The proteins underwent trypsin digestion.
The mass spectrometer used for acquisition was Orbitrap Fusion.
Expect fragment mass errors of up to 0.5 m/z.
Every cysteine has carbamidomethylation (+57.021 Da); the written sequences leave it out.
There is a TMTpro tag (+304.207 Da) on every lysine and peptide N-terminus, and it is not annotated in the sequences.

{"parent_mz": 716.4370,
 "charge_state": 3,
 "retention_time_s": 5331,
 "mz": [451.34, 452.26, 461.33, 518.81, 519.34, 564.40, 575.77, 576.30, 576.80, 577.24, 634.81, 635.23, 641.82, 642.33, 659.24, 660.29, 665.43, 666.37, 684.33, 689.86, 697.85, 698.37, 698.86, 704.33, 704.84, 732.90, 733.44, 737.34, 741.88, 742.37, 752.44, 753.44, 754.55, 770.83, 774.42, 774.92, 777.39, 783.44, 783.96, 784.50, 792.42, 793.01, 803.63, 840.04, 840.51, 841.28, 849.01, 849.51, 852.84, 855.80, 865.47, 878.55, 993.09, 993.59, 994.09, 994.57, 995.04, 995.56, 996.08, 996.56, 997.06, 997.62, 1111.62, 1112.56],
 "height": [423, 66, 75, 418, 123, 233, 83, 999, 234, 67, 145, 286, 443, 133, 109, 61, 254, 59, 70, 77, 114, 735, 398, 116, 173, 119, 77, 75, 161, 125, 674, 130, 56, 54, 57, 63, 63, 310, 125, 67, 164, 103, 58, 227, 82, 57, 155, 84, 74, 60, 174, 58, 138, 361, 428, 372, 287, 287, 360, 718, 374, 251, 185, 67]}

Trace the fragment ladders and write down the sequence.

The 3+ precursor ion, m/z 716.4370, has neutral mass 2146.289 Da.

y series (read from the C-terminus; start 19.018, water plus a proton):
y1 451.34: +432.32 = K(+304.21)
y2 564.40: +113.06 = L/I
y3 665.43: +101.03 = T
y4 752.44: +87.01 = S
y5 865.47: +113.03 = L/I
y6 996.56: +131.09 = M
y7 1111.62: +115.06 = D
From the final y ion to the whole peptide (MH+): 1035.68 = a gap, left open

Putting the steps together: {1035.68}DMLSTLK. This is not a full sequence. Any L could be I.

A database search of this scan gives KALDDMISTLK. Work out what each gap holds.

1035.68 = [+304.2071]-K[+304.2071]ALD (calculated 1035.657)
The whole peptide comes to 2146.285 Da, against 2146.289 measured.

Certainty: secure, 99%
Marked peaks: 451.34 = y1, 452.26 = y1 isotope, 461.33 = b3^2, 518.81 = b4^2, 564.40 = y2, 576.30 = b5^2, 641.82 = b6^2, 665.43 = y3, 666.37 = y3 isotope, 698.37 = b7^2, 732.90 = b8-18^2, 741.88 = b8^2, 752.44 = y4, 753.44 = y4 isotope, 783.44 = b9-18^2, 792.42 = b9^2, 840.04 = b10-18^2, 849.01 = b10^2, 865.47 = y5, 996.56 = y6, 1111.62 = y7, 1112.56 = y7 isotope